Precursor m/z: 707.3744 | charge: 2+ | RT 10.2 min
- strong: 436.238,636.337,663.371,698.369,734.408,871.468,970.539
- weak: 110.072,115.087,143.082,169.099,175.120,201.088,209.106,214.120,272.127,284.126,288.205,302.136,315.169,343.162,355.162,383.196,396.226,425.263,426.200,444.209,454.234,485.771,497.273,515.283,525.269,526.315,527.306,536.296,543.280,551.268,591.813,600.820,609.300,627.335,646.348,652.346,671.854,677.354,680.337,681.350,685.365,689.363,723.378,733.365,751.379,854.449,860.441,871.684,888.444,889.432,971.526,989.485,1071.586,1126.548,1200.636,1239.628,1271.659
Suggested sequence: AAAETVHAHTHLR
P(correct): 0.99
Next best: n/a
Modified residues: none | Molecular formula: C60H96N22O18 | Theoretical neutral mass: 1412.7273 Da | Explained intensity: 91% | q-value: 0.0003 | Precursor neutral mass: 1412.734 Da
What each peak is: y7 (871.468); y6 (734.408); y5 (663.371); prec-H2O 2+ (698.369); y7 2+ (436.238); y11 2+ (636.337); y8 (970.539); y9 (1071.586); y4 (526.315); b8 (751.379); b7 (680.337); y9 2+ (536.296); y1 (175.120); y10 2+ (600.820); b5-H2O (426.200); b6-H2O (525.269); y8 2+ (485.771); b3 (214.120); b2 (143.082); y12 2+ (671.854); y3 (425.263); b5 (444.209); a7 (652.346); y10 (1200.636); b4 (343.162); b9 (888.444); b6 (543.280); internal AET (302.136); internal AE (201.088); immonium H (110.072); y2 (288.205); y10-H2O 2+ (591.813); b12 (1239.628); b10 (989.485); a2 (115.087); b11 (1126.548); a8 (723.378); y11 (1271.659); y7-NH3 (854.449); a6 (515.283); b8-H2O (733.365); y11-H2O 2+ (627.335); a9 (860.441); internal AET-H2O (284.126); internal AAE (272.127); a4 (315.169); internal HA (209.106); y5-NH3 (646.348)

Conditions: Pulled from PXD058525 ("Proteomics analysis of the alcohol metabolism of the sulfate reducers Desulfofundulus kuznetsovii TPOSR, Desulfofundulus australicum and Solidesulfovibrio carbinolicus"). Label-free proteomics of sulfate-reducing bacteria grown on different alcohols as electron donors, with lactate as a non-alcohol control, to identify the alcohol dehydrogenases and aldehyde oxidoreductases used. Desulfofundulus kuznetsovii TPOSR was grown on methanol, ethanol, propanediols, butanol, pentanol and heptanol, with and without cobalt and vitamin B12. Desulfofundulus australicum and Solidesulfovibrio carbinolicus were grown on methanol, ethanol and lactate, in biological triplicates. Sample details: material: cells; genotype: wild type; treatment: electron donor: methanol; dose: 20 mM; medium: sulfate basal medium with cobalt and vitamin B12; time: mid-exponential phase. Proteolysis was carried out with trypsin. The mass spectrometer used was Orbitrap Exploris 480, with HCD as the fragmentation method.